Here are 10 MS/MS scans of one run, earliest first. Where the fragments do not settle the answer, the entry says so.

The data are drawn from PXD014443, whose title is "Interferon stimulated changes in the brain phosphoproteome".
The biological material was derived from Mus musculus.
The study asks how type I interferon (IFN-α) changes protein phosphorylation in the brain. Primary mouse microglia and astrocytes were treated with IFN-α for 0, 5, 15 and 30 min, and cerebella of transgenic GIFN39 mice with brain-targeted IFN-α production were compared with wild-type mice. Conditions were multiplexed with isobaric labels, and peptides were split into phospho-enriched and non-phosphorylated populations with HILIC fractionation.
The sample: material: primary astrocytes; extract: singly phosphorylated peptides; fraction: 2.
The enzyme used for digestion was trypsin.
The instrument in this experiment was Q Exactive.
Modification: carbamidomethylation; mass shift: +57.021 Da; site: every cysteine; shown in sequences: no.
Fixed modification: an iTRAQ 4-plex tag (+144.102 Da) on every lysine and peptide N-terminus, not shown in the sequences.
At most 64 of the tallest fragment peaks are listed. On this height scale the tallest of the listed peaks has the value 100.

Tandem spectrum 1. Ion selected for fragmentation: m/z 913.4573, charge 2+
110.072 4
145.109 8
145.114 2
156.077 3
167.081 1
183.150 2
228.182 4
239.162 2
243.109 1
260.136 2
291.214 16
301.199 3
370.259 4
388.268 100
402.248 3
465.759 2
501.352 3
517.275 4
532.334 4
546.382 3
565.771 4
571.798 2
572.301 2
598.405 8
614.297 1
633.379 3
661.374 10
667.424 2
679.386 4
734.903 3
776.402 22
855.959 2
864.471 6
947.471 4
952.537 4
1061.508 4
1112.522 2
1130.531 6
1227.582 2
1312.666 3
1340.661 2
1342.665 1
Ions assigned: {"y2": 388.268, "b4": 776.402, "y1": 291.214, "b3": 661.374, "intact tag": 145.109, "y4": 598.405, "b8-H3PO4": 1130.531, "precursor-H3PO4²⁺": 864.471, "internal KEN[Deamidated]": 517.275, "y8-H3PO4": 952.537, "y2-H2O": 370.259, "b7": 1061.508, "b8-H3PO4²⁺": 565.771, "b2": 532.334, "b6": 947.471, "y11-H3PO4²⁺": 734.903, "y3": 501.352, "a3": 633.379, "internal KE": 402.248, "b10-H3PO4": 1340.661, "b1": 260.136, "b9-H3PO4": 1227.582, "y5-H3PO4": 667.424, "b9-H3PO4²⁺": 614.297}
Likeliest peptide: DKEN[Deamidated]GNNS[Phospho]PLPK
Certainty: 0.90
Formula: C66[13C]9H125N19[15N]3O28P
Theoretical neutral mass: 1824.8984 Da
Matched intensity: 83%
Precursor neutral mass: 1824.900 Da

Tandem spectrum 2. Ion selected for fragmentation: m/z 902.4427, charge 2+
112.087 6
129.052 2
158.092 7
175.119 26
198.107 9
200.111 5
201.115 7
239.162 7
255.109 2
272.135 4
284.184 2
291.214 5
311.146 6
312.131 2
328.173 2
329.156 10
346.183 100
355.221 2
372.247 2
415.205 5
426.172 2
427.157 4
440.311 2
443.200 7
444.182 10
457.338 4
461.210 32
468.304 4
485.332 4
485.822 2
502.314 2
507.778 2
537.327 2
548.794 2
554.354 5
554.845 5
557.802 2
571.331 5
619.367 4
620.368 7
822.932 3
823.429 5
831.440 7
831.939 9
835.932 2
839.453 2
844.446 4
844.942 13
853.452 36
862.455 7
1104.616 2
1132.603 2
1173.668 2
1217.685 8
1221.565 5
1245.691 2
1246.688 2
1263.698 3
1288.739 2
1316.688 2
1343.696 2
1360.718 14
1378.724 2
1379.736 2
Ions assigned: {"y3": 346.183, "precursor-H3PO4²⁺": 853.452, "y4": 461.210, "y1": 175.119, "b12-H3PO4": 1360.718, "y3-NH3": 329.156, "y4-NH3": 444.182, "y4-H2O": 443.200, "y1-NH3": 158.092, "Imm-R-NH3": 112.087, "b4-H3PO4": 554.354, "y12-H3PO4": 1221.565, "b3": 485.332, "b3-NH3": 468.304, "a3": 457.338, "y2-NH3": 272.135, "b11-H3PO4 M+1": 1246.688, "b11-H3PO4": 1245.691, "y3-H2O": 328.173, "b10-H3PO4": 1132.603, "b2": 372.247, "b2-NH3": 355.221}
Likeliest peptide: RALS[Phospho]TTSTSTIN[Deamidated]GNR
Certainty: 0.90
Formula: C66[13C]3H123N23[15N]O30P
Theoretical neutral mass: 1802.8646 Da
Matched intensity: 63%
Precursor neutral mass: 1802.871 Da

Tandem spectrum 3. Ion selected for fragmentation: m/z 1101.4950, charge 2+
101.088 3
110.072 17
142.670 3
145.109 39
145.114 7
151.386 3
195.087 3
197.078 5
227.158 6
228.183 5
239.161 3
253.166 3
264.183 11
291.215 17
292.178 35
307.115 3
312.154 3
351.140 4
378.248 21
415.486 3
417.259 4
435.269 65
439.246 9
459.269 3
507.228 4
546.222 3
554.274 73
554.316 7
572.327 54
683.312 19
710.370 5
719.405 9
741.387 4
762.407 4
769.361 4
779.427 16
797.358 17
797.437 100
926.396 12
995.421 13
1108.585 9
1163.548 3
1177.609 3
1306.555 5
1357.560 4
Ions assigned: {"y6": 797.437, "b3": 554.274, "y3": 435.269, "y4": 572.327, "intact tag": 145.109, "b1": 292.178, "y2": 378.248, "b4": 683.312, "b5": 797.358, "Imm-H": 110.072, "y1": 291.215, "y6-H2O": 779.427, "b7-H3PO4": 995.421, "b6": 926.396, "a1": 264.183, "y9": 1108.585, "b2": 439.246, "y4-H2O": 554.316, "a5": 769.361, "y3-H2O": 417.259, "internal PQHGS": 507.228, "y10-H3PO4": 1177.609, "internal PVD": 312.154, "internal HG": 195.087}
Likeliest peptide: FFDENES[Phospho]PVDPQHGSK picked at isotope +1
Certainty: 0.99
Formula: C88[13C]6H138N23[15N]2O34P
Theoretical neutral mass: 2199.9718 Da
Matched intensity: 87%
Precursor neutral mass: 2200.975 Da (M+1 peak)

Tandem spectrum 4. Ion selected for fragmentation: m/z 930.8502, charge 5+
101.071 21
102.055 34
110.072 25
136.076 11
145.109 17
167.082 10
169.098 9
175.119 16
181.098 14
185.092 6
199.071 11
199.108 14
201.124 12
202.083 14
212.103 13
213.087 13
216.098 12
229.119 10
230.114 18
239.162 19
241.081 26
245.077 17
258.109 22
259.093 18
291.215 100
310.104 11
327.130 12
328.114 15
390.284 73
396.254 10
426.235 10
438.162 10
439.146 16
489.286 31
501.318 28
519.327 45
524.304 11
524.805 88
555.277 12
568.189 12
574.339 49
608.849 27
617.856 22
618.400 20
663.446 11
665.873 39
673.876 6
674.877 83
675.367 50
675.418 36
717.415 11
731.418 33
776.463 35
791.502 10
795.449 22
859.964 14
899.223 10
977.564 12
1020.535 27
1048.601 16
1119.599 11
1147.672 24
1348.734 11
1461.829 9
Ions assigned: {"y1": 291.215, "b7²⁺": 524.805, "b10²⁺": 674.877, "y2": 390.284, "b8²⁺": 574.339, "y3": 519.327, "b10-H2O²⁺": 665.873, "y5": 675.418, "y6": 776.463, "Imm-E": 102.055, "b11²⁺": 731.418, "b6²⁺": 489.286, "y3-H2O": 501.318, "b9-H2O²⁺": 608.849, "y8": 1020.535, "internal EE-H2O": 241.081, "b8": 1147.672, "b9²⁺": 617.856, "internal QE": 258.109, "b12²⁺": 795.449, "Imm-Q": 101.071, "y4": 618.400, "internal EE": 259.093, "internal TQ": 230.114, "internal DE": 245.077, "intact tag": 145.109, "b7": 1048.601, "internal PT-H2O": 181.098, "internal SN": 202.083, "internal PT": 199.108, "b13²⁺": 859.964, "internal TQ-H2O": 212.103, "internal PTVQE": 555.277, "internal NT": 216.098, "b6": 977.564, "internal TV": 201.124, "b3": 663.446, "b10": 1348.734, "y9": 1119.599, "b4²⁺": 396.254, "internal PTVQ": 426.235, "b4": 791.502, "internal EV": 229.119, "b11": 1461.829}
Likeliest peptide: FKVQGEAVSNIQENTQT[Phospho]PTVQEESEEEEVDETGVEVK picked at isotope +2
Certainty: 0.55
Not ruled out: FKVQGEAVSNIQENTQTPTVQEES[Phospho]EEEEVDETGVEVK picked at isotope +2, probability 0.15; FKVQGEAVSNIQENTQTPT[Phospho]VQEESEEEEVDETGVEVK picked at isotope +2, probability 0.10; FKVQGEAVSNIQENT[Phospho]QTPTVQEESEEEEVDETGVEVK picked at isotope +2, probability 0.10
The doubt is over which residue is modified.
Precursor neutral mass: 4649.215 Da (M+2 peak)

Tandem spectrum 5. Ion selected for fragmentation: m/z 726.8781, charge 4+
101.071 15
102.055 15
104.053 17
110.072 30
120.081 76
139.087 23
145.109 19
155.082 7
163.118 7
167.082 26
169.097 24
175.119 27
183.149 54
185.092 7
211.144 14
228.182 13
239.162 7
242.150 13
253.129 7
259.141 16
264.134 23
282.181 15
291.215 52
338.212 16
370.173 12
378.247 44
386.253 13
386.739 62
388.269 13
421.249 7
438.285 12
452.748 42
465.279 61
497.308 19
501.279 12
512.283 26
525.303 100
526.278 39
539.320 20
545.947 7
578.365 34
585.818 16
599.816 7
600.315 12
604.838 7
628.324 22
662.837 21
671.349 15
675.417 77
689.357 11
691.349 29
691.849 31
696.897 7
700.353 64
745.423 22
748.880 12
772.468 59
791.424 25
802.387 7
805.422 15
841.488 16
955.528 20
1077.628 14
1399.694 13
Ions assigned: {"b3": 525.303, "y5": 675.417, "Imm-F": 120.081, "b12²⁺": 700.353, "y6²⁺": 386.739, "y3": 465.279, "y6": 772.468, "internal PI-CO": 183.149, "y1": 291.215, "y2": 378.247, "b7²⁺": 452.748, "b8²⁺": 526.278, "y4": 578.365, "b12-H2O²⁺ M+1": 691.849, "Imm-H": 110.072, "b12-H2O²⁺": 691.349, "internal PA": 169.097, "b10²⁺": 628.324, "b11-H2O²⁺": 662.837, "y8-H3PO4": 955.528, "intact tag": 145.109, "a3": 497.308, "y7-H3PO4": 841.488, "y5²⁺": 338.212, "Imm-Q": 101.071, "b14²⁺": 805.422, "internal PI": 211.144, "internal LQ": 242.150, "b12": 1399.694, "b9²⁺ M+1": 600.315, "b13²⁺": 748.880, "internal GP": 155.082, "b9²⁺": 599.816, "y7-H3PO4²⁺": 421.249}
Likeliest peptide: RSHPPANFFGSGPILQNS[Phospho]PPLSSK picked at isotope +1
Certainty: 0.95
Formula: C122[13C]6H200N35[15N]2O38P
Theoretical neutral mass: 2902.4735 Da
Matched intensity: 72%
Precursor neutral mass: 2903.483 Da (M+1 peak)

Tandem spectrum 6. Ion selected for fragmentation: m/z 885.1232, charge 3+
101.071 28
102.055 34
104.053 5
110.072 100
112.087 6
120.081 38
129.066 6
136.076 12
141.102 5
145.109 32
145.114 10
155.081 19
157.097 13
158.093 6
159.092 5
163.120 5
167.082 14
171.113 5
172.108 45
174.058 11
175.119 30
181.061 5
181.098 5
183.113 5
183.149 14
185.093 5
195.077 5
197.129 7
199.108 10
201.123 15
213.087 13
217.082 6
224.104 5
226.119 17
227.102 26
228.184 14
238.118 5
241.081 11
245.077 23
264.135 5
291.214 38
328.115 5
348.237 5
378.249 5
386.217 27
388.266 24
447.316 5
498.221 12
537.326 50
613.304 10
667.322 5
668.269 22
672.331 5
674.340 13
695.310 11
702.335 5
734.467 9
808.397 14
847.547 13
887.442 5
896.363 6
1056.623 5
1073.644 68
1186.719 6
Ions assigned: {"y8": 1073.644, "y8²⁺": 537.326, "Imm-E": 102.055, "intact tag": 145.109, "y1": 175.119, "Imm-Q": 101.071, "b3-H3PO4": 386.217, "y6": 847.547, "y5": 734.467, "Imm-R-NH3": 112.087, "b7": 896.363, "y1-NH3": 158.093, "y9": 1186.719, "y8-NH3": 1056.623, "y2": 447.316}
Likeliest peptide: ATS[Phospho]PSNNVDEVQIPEISLSKR picked at isotope +1
Certainty: 0.70
Not ruled out: AT[Phospho]SPSNNVDEVQIPEISLSKR picked at isotope +1, probability 0.10; ATSPS[Phospho]NNVDEVQIPEISLSKR picked at isotope +1, probability 0.05
The doubt is over which residue is modified.
Precursor neutral mass: 2652.348 Da (M+1 peak)

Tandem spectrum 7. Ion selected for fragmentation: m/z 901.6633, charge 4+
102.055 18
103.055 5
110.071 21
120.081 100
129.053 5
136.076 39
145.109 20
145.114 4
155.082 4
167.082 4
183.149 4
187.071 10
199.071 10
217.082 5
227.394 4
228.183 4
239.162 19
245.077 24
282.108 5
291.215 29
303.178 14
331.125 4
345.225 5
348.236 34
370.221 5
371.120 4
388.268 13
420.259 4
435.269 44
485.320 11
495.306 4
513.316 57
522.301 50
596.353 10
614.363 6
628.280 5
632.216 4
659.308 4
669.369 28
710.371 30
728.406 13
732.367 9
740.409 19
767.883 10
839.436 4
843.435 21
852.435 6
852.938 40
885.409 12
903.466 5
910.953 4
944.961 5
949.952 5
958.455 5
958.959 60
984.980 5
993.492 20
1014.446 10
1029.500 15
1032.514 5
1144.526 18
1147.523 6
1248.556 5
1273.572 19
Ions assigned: {"Imm-F": 120.081, "b4": 513.316, "y4": 522.301, "y3": 435.269, "y13²⁺": 852.938, "Imm-Y": 136.076, "y2": 348.236, "y10²⁺": 710.371, "y1": 291.215, "y5": 669.369, "internal ED": 245.077, "b7": 843.435, "intact tag": 145.109, "y16-H3PO4²⁺": 993.492, "y6": 740.409, "b11": 1273.572, "Imm-E": 102.055, "b10": 1144.526, "b9": 1029.500, "b2": 303.178, "b6": 728.406, "a4": 485.320, "b5-H2O": 596.353, "y11²⁺": 767.883, "internal GE": 187.071, "b5": 614.363, "y7": 903.466, "y8": 1032.514, "internal ED-CO": 217.082, "y15-H3PO4²⁺": 944.961, "internal TND": 331.125, "b4-H2O": 495.306}
Likeliest peptide: ASPITNDGEDEFVPS[Phospho]DGLDKDEYAFSSGK picked at isotope +1
Certainty: 0.99
Formula: C145[13C]9H233N35[15N]3O59P
Theoretical neutral mass: 3601.6351 Da
Matched intensity: 73%
Precursor neutral mass: 3602.624 Da (M+1 peak)

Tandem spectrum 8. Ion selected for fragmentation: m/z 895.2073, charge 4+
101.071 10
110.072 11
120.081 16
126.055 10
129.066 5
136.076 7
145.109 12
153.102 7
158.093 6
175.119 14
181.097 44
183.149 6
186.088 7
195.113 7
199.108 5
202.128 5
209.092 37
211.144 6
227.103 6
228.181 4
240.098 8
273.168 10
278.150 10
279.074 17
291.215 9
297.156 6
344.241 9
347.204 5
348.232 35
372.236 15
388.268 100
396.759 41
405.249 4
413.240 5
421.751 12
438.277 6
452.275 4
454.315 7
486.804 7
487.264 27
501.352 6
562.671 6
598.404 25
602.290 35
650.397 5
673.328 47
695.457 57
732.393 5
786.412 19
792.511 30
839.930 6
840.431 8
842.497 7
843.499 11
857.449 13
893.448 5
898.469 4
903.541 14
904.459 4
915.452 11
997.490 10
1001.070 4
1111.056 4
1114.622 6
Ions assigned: {"y2": 388.268, "y5": 695.457, "b6": 673.328, "y6²⁺": 396.759, "y5²⁺": 348.232, "b5": 602.290, "y6": 792.511, "b4": 487.264, "y4": 598.404, "b7": 786.412, "internal PT[Phospho]": 279.074, "Imm-F": 120.081, "b3": 372.236, "b8": 857.449, "intact tag": 145.109, "Imm-Q": 101.071, "b2": 273.168, "a3": 344.241, "y1": 291.215, "b14²⁺ M+1": 840.431, "internal PP": 195.113, "y8-H3PO4²⁺": 486.804, "internal NA": 186.088, "internal PL": 211.144, "b14²⁺": 839.930, "y3": 501.352, "internal PL-CO": 183.149, "y7-H3PO4²⁺": 438.277, "internal NA-CO": 158.093, "b1": 202.128, "internal PPPL": 405.249}
Likeliest peptide: GAVDDAIAFGEKTDQEGLNASQPT[Phospho]PPPLPK picked at isotope +2
Certainty: 0.45
Not ruled out: GAVDDAIAFGEKTDQ[Deamidated]EGLNASQPT[Phospho]PPPLPK picked at isotope +1, probability 0.35; GAVDDAIAFGEKTDQEGLN[Deamidated]ASQPT[Phospho]PPPLPK picked at isotope +1, probability 0.15
A deamidated peptide is hard to tell from a heavier isotope of the unmodified one.
Precursor neutral mass: 3576.800 Da (M+2 peak)

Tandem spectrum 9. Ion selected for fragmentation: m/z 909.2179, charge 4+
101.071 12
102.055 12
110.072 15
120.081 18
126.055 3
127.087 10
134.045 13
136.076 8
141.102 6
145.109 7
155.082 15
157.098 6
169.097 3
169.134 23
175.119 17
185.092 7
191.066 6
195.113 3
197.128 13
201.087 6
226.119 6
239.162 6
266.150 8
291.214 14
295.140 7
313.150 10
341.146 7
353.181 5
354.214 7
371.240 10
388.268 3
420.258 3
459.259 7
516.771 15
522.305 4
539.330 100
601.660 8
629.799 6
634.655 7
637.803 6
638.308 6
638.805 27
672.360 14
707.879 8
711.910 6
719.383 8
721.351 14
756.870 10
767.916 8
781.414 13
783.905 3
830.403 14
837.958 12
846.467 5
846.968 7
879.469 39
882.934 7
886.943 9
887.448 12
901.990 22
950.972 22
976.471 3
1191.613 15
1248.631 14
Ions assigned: {"y5": 539.330, "y8": 879.469, "internal PV-CO": 169.134, "b13-H3PO4²⁺": 901.990, "b13²⁺": 950.972, "Imm-F": 120.081, "y1": 175.119, "internal GP": 155.082, "y11": 1191.613, "b11²⁺": 830.403, "b9-H3PO4²⁺": 672.360, "b9²⁺": 721.351, "y12": 1248.631, "internal PV": 197.128, "b11-H3PO4²⁺": 781.414, "Imm-Q": 101.071, "Imm-E": 102.055, "b12²⁺ M+1": 887.448, "b12-H3PO4²⁺": 837.958, "internal GP-CO": 127.087, "b10²⁺": 756.870, "internal PSQ": 313.150, "y3": 371.240, "b12²⁺": 886.943, "internal PAP": 266.150, "b10-H3PO4²⁺": 707.879, "internal PQD": 341.146, "internal PSQ-H2O": 295.140, "intact tag": 145.109, "y3-NH3": 354.214, "internal PS": 185.092, "internal QP": 226.119, "internal PS-CO": 157.098, "internal PA-CO": 141.102, "y5-NH3": 522.305, "internal PA": 169.097}
Likeliest peptide: T[Phospho]DSREQKLDAFLQPVSSLGPSQPQDPAPVR picked at isotope +2
Certainty: 0.65
Not ruled out: TDS[Phospho]REQKLDAFLQPVSSLGPSQPQDPAPVR picked at isotope +2, probability 0.20
The doubt is over which residue is modified.
Precursor neutral mass: 3632.842 Da (M+2 peak)

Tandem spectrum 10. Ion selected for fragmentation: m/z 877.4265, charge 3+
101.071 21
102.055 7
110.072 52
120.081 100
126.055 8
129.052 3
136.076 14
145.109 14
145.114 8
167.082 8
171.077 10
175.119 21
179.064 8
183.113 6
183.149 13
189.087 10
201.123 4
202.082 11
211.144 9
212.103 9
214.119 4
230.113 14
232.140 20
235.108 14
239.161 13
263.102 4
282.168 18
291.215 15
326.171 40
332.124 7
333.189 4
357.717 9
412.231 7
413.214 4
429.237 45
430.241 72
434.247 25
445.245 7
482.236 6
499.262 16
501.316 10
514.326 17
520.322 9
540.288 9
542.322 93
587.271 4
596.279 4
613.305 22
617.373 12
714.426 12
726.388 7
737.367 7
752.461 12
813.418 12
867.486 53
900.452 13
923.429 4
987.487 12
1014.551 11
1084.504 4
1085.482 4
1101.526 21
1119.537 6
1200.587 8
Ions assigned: {"Imm-F": 120.081, "b3": 542.322, "y4": 430.241, "b6": 867.486, "Imm-H": 110.072, "b2": 429.237, "internal PLD": 326.171, "b6²⁺": 434.247, "y6-H3PO4": 613.305, "y11-H3PO4": 1101.526, "y1": 175.119, "Imm-Q": 101.071, "y2": 232.140, "b1": 282.168, "a3": 514.326, "y5-H3PO4": 499.262, "internal TQ": 230.113, "intact tag": 145.109, "internal FS": 235.108, "internal LP-CO": 183.149, "y9-H3PO4": 900.452, "b5": 752.461, "y10-H3PO4": 987.487, "y8-H3PO4": 813.418, "b7": 1014.551, "internal NS": 202.082, "internal ST-H2O": 171.077, "internal ST": 189.087, "internal TQ-H2O": 212.103, "internal LP": 211.144, "y12-H3PO4": 1200.587, "y4-H2O": 412.231, "y7-H3PO4": 726.388, "internal SL-H2O": 183.113, "internal VN": 214.119, "internal DF": 263.102, "y4-NH3": 413.214, "internal SL": 201.123, "y3": 333.189}
Likeliest peptide: HFLPLDFSTQVNSSSLNS[Phospho]PTGR picked at isotope +2
Certainty: 0.98
Formula: C109[13C]3H175N31[15N]O39P
Theoretical neutral mass: 2627.2503 Da
Matched intensity: 81%
Precursor neutral mass: 2629.258 Da (M+2 peak)